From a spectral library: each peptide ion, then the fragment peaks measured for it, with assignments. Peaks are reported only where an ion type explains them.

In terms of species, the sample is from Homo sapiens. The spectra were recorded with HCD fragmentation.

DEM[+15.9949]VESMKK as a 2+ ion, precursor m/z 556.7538
(129.103 100) [y1-H2O]
(130.087 33) [y1-NH3]
(147.114 52) [y1]
(217.083 90) [a2]
(219.117 17) [int. M[+15.9949]V-CO]
(229.121 5) [int. VE]
(245.078 50) [b2]
(247.111 4) [int. M[+15.9949]V]
(257.198 5) [y2-H2O]
(260.145 19) [int. MK]
(275.209 30) [y2]
(328.116 27) [b3-CH4SO]
(358.145 7) [int. EM[+15.9949]V-H2O]
(374.104 21) [b3-H2O]
(376.154 5) [int. EM[+15.9949]V]
(392.114 66) [b3]
(402.719 17) [y7-CH4SO++]
(406.251 13) [y3]
(434.719 18) [y7++]
(463.187 7) [a4]
(475.275 4) [y4-H2O]
(490.236 16) [y8-H2O++]
(491.182 8) [b4]
(493.284 70) [y4]
(499.241 7) [y8++]
(524.757 32) [precursor-CH4SO++]
(604.320 26) [y5-H2O]
(622.326 87) [y5]
(721.396 97) [y6]
(804.428 63) [y7-CH4SO]
(868.430 33) [y7]
Confidence in the match: 99%

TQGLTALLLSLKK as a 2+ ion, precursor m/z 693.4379
(129.102 100) [y1-H2O]
(130.086 5) [y1-NH3]
(147.112 8) [y1]
(186.086 4) [int. QG]
(202.118 4) [a2]
(212.103 8) [b2-H2O]
(230.113 64) [b2]
(242.186 19) [int. LK]
(270.107 4) [b3-NH3]
(275.206 10) [y2]
(287.134 43) [b3]
(299.173 4) [int. QGL]
(372.223 14) [a4]
(383.192 3) [b4-NH3]
(388.289 4) [y3]
(400.217 13) [b4]
(475.322 25) [y4]
(578.885 8) [y11++]
(588.406 17) [y5]
(633.913 14) [y12-H2O++]
(634.404 9) [y12-NH3++]
(642.915 8) [y12++]
(684.432 10) [precursor-H2O++]
(701.491 23) [y6]
(814.579 20) [y7]
(986.658 67) [y9]
(1099.740 12) [y10]
(1138.745 7) [y11-H2O]
(1156.762 97) [y11]
Confidence in the match: 99%

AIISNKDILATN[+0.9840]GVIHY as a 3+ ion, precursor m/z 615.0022
(136.076 20) [imm(Y)]
(157.134 100) [a2]
(173.128 20) [int. IS-CO]
(183.113 14) [int. IS-H2O]
(185.129 53) [b2]
(189.087 8) [int. TN[+0.9840]-CO]
(201.124 26) [int. IS]
(217.082 15) [int. TN[+0.9840]]
(251.150 10) [int. IH]
(301.129 9) [y2-H2O]
(319.140 82) [y2]
(345.139 13) [int. ATN[+0.9840]G]
(402.699 8) [y7++]
(432.224 19) [y3]
(445.204 10) [int. SNKD]
(588.314 26) [y5]
(703.341 48) [y6]
(742.409 57) [b7]
(786.378 9) [y7-H2O]
(804.388 46) [y7]
(838.467 8) [b8-NH3]
(855.493 67) [b8]
(875.426 42) [y8]
(968.578 12) [b9]
(970.500 9) [y9-H2O]
(988.512 13) [y9]
Confidence in the match: 99%

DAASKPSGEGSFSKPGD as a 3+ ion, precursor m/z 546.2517
(120.080 9) [imm(F)]
(159.076 52) [a2]
(169.060 4) [b2-H2O]
(187.071 65) [b2]
(216.133 6) [int. SK]
(230.112 13) [a3]
(258.108 13) [b3]
(288.117 19) [y3]
(325.660 12) [y6++]
(327.128 3) [b4-H2O]
(345.141 12) [b4]
(388.680 4) [y8-H2O++]
(397.687 3) [y8++]
(416.213 4) [y4]
(494.223 3) [b11++]
(503.246 32) [y5]
(534.245 4) [y11++]
(540.251 12) [precursor-H2O+++]
(582.761 10) [y12++]
(646.813 6) [y13++]
(650.311 25) [y6]
(690.321 42) [y14++]
(716.841 9) [y15-H2O++]
(717.341 20) [y15-NH3++]
(725.843 100) [y15++]
(737.344 4) [y7]
(794.369 11) [y8]
(843.390 5) [b9]
(987.449 4) [b11]
(1164.525 18) [y12]
Confidence in the match: 99%